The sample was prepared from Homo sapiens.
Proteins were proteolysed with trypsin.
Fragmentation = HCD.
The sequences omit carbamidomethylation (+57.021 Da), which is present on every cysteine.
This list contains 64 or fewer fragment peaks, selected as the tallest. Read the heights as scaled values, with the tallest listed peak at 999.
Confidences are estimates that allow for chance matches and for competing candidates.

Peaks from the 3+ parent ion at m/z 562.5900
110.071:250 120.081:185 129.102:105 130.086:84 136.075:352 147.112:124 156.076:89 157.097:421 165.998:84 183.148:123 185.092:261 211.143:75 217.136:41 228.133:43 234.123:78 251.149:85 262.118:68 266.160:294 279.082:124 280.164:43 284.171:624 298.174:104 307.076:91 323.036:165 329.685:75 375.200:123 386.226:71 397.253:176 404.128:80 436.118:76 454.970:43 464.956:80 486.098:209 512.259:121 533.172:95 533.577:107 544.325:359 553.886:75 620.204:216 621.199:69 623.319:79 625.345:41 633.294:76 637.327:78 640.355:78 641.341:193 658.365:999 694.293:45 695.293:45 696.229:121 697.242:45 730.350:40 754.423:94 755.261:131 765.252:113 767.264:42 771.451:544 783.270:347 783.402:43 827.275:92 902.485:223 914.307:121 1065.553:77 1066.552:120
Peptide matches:
  SPM[+15.9949]CEYMINFIHK (prob. 0.90)
PTMs: oxidation on M3; Formula: C74H112N18O21S3; Backbone bonds with an ion: 10 of 12
Peak labels:
110.071 250 imm. H
120.081 185 imm. F
129.102 105 y1-H2O
130.086 84 y1-NH3
136.075 352 imm. Y
147.112 124 y1
156.076 89 n/a
157.097 421 a2
165.998 84 n/a
183.148 123 n/a
185.092 261 b2
211.143 75 n/a
217.136 41 n/a
228.133 43 internal IN
234.123 78 internal NF-CO
251.149 85 internal IH
262.118 68 internal NF
266.160 294 y2-H2O
279.082 124 n/a
280.164 43 n/a
284.171 624 y2
298.174 104 n/a
307.076 91 n/a
323.036 165 n/a
329.685 75 y5 2+
375.200 123 internal INF
386.226 71 y6 2+
397.253 176 y3
404.128 80 n/a
436.118 76 n/a
454.970 43 n/a
464.956 80 n/a
486.098 209 n/a
512.259 121 internal NFIH
533.172 95 n/a
533.577 107 y12 3+
544.325 359 y4
553.886 75 n/a
620.204 216 n/a
621.199 69 b5
623.319 79 n/a
625.345 41 n/a
633.294 76 n/a
637.327 78 n/a
640.355 78 n/a
641.341 193 y5-NH3
658.365 999 y5
694.293 45 n/a
695.293 45 n/a
696.229 121 n/a
697.242 45 n/a
730.350 40 n/a
754.423 94 y6-NH3
755.261 131 n/a
765.252 113 n/a
767.264 42 n/a
771.451 544 y6
783.270 347 n/a
783.402 43 n/a
827.275 92 n/a
902.485 223 y7
914.307 121 n/a
1065.553 77 y8
1066.552 120 n/a